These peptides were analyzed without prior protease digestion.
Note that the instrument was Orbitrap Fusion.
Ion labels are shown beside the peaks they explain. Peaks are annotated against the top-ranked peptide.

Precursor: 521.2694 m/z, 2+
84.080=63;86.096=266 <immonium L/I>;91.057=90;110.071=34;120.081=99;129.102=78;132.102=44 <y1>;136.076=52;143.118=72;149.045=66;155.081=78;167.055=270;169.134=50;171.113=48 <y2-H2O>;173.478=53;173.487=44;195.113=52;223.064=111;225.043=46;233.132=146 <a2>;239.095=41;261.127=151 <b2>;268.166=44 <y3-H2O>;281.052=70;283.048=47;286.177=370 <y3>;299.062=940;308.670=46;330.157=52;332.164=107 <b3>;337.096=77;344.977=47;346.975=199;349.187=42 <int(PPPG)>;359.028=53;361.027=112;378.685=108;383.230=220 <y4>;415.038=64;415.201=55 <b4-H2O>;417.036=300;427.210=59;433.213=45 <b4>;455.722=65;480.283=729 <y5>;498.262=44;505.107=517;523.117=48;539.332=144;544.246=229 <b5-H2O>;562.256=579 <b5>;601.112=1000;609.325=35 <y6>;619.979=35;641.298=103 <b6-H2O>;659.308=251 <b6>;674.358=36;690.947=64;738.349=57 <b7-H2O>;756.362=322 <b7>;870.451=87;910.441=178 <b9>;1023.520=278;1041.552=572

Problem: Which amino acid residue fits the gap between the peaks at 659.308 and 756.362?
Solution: The gap amounts to 97.054; the matching residue is proline (P) at residue mass 97.053.

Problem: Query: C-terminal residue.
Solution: Residue: leucine or isoleucine (L/I).

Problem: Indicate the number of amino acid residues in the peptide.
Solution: The peptide is 10 residues long.

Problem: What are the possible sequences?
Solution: M(+15.99)LATEPPPGI - 99%

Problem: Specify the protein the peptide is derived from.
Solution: Ubiquitin-conjugating enzyme E2 T (UBE2T, Q9NPD8), residues 13 to 22.

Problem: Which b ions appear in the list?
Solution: b2, b3, b4, b5, b6, b7 and b9.

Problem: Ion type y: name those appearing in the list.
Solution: y1, y3, y4, y5 and y6.

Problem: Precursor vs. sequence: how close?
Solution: Taking 521.2679 as the calculated m/z, the error equals +2.9 ppm.